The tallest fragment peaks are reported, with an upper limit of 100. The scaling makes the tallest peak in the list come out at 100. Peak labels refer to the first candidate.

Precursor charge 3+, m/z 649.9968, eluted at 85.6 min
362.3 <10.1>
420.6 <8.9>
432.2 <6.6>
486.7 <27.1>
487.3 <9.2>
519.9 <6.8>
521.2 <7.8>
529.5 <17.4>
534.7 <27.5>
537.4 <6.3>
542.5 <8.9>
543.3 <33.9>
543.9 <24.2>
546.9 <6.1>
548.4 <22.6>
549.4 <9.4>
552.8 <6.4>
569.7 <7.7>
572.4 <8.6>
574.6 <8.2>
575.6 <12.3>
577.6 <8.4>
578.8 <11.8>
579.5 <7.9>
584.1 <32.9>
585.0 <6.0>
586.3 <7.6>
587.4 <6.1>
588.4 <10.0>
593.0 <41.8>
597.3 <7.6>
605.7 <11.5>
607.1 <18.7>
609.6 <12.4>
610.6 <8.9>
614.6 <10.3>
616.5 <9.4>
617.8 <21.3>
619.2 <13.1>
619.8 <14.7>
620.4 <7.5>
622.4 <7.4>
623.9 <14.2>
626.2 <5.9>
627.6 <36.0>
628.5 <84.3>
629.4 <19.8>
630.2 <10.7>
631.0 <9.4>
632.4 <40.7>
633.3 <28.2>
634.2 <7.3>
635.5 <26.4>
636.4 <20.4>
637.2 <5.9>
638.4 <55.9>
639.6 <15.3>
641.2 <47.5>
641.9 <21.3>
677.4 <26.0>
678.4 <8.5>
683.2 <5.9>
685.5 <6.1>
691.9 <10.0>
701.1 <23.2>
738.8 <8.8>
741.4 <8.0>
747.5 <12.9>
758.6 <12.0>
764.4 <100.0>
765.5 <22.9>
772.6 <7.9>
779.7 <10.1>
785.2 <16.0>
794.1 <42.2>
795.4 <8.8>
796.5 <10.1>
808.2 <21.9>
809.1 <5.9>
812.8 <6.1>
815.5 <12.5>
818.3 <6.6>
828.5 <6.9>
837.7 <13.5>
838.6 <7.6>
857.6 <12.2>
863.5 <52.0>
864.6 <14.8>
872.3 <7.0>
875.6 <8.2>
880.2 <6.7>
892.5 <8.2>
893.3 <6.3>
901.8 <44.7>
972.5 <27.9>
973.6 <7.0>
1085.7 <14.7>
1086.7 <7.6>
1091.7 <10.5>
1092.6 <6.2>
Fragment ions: y3 +SQK = 362.3 | y4 +W = 548.4 | y5 +E = 677.4 | y6 +S = 764.4 | y7 +V = 863.5 | y7++ = 432.2 | y11++ = 632.4 | y14++ +TLN = 796.5 | b6 = 685.5 | b8 +TA = 857.6 | b9 +D = 972.5 | b9++ = 486.7 | b10++ +I = 543.3 | b11++ +V = 593.0 | b13++ +SE = 701.1 | b14++ +W = 794.1 | b15++ +S = 837.7 | b16++ +Q = 901.8 | b12-H2O++ = 627.6 | y4 M+1 = 549.4 | y5 M+1 = 678.4 | y6 M+1 = 765.5 | y7 M+1 = 864.6 | b9 M+1 = 973.6
Top candidate: AERTLNTADIVSEWSQK
Probability correct: 0.99
Monoisotopic mass: 1946.9698 Da; Mass error: -0.6 ppm; Share of listed intensity explained: 39%; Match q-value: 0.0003; Protein: Tyrosine--tRNA ligase 1 (tyrS1, P22326); Neutral mass: 1946.969 Da; Order not fixed by the main ion series: A1-R3, T4-N6, T7-A8

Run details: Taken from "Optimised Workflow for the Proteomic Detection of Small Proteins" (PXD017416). The sample originates from Bacillus subtilis subsp. subtilis str. 168. Protein digestion was performed with trypsin. Dissociation method: CID. Fragment tolerance: 0.5 m/z.